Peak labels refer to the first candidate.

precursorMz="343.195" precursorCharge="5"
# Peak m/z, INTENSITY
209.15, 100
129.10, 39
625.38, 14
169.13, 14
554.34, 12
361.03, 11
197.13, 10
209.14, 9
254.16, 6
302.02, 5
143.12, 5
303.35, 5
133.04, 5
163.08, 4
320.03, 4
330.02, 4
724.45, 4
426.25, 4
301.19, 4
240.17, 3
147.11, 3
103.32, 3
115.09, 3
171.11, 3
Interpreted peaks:
* 147.11 = y1
* 301.19 = y3
* 554.34 = y5
* 625.38 = y6
* 724.45 = y7
* 129.10 = b2 2+
* 240.17 = b2-NH3
* 133.04 = immonium C(cam)
Candidates:
  KKVC(+57.02)SC(+57.02)KPVAPRPGK - very likely, 90%
PTMs: carbamidomethylation on C4 and carbamidomethylation on C6; Formula: C73H130N24O19S2; Calculated monoisotopic mass: 1710.9386 Da; Share of listed intensity explained: 31%; Order not shown by the fragments: V3-P8, P11-R12, P13-G14

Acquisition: The sample was sourced from Macrostomum lignano. The sample: strain: DV1; material: tail tissue; extract: deglycosylated. Proteins were proteolysed with trypsin. The fragmentation method was HCD, and the measurements were made on Q Exactive.